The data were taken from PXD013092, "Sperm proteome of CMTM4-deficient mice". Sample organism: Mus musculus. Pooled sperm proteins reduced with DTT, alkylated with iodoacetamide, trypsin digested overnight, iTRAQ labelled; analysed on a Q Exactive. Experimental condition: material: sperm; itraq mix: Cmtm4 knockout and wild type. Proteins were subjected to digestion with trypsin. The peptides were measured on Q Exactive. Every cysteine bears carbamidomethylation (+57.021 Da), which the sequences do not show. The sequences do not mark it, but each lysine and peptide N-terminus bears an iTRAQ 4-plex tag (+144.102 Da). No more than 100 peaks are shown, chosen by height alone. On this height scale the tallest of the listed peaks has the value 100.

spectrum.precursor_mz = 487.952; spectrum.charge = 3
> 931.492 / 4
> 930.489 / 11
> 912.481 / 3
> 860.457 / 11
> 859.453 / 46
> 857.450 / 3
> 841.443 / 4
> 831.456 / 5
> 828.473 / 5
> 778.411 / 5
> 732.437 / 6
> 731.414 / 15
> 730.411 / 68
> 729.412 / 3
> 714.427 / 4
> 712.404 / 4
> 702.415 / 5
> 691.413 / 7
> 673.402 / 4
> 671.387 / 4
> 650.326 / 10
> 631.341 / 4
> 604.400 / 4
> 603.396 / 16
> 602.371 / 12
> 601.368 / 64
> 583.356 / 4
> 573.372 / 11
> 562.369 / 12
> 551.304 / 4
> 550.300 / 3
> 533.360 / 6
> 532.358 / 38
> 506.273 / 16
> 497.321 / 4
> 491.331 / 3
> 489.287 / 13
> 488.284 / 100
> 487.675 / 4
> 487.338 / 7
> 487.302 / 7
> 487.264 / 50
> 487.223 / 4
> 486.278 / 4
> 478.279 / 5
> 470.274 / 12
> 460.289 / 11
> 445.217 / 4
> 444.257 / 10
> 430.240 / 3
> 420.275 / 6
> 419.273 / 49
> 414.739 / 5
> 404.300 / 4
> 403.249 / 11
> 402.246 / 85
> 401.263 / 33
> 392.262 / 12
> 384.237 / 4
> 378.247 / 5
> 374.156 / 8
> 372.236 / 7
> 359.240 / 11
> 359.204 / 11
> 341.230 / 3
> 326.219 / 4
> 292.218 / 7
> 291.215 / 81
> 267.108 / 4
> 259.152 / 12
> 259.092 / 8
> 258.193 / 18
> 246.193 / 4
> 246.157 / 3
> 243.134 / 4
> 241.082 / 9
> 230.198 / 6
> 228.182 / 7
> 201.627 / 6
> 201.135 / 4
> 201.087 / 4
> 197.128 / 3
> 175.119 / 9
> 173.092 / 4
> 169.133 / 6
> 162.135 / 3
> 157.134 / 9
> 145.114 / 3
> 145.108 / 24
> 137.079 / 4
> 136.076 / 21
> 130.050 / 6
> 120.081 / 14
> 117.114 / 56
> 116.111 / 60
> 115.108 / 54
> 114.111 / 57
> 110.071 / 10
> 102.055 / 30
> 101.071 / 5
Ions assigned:
ion	m/z
y1	291.215
y2	419.273
y3	532.358
y4	603.396
y5	732.437
b1	258.193
b2	359.240
b4	601.368
b5	730.411
b6	859.453
b7	930.489
y2-H2O	401.263
y2-NH3	402.246
y2-NH3(2+)	201.627
y5-H2O	714.427
b2-H2O	341.230
b3-H2O	470.274
b4-H2O	583.356
b5-H2O	712.404
b6-H2O	841.443
b7-H2O	912.481
a1	230.198
a3	460.289
a4	573.372
a5	702.415
a6	831.456
internal-EA-CO	173.092
internal-EA	201.087
internal-EE-H2O	241.082
internal-EL	243.134
internal-EE	259.092
immonium Q	101.071
immonium E	102.055
tag ion	145.108
tag reporter	114.111
tag reporter	115.108
tag reporter	116.111
tag reporter	117.114
y1+i	292.218
y2-NH3+i	403.249
y2+i	420.275
y3+i	533.360
b4+i	602.371
y4+i	604.400
b5+i	731.414
b6+i	860.457
b7+i	931.492
Sequence: LTELEEALQK
Reliability: near certain
Molecular formula: C59[13C]6H112N14[15N]2O21
Calculated mass: 1460.8330 Da
Matched intensity: 67%
Cleavages seen: 8 of 9
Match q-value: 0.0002
Source protein: Keratin, type II cytoskeletal 5 (Krt5, Q922U2)
Residues: 426-435
Taxon: Mus musculus
Observed mass: 1460.834 Da
Residues the ladder does not order: E3-L4